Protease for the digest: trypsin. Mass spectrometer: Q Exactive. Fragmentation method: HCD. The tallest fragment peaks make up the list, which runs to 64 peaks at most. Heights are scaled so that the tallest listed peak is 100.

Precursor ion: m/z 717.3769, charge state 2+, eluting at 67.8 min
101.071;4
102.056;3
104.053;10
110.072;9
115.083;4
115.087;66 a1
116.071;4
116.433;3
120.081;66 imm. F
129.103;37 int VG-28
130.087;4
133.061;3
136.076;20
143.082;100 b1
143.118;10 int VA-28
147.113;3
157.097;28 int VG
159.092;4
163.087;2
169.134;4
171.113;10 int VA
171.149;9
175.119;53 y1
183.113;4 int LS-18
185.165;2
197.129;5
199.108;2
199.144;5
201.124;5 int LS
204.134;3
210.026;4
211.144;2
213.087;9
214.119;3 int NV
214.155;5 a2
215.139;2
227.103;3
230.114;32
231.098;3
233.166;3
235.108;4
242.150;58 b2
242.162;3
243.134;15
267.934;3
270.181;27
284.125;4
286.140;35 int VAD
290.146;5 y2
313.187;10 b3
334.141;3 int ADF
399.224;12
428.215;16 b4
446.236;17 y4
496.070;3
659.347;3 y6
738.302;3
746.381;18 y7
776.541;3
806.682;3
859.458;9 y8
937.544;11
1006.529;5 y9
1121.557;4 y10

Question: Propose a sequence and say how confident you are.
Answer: [Carbamyl]-VVADFLSNVGVDR, 90%

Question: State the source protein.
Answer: Ribose-phosphate pyrophosphokinase (prs, A0A191W5I5), residues 112 to 124.

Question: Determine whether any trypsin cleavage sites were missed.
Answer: Count: 0.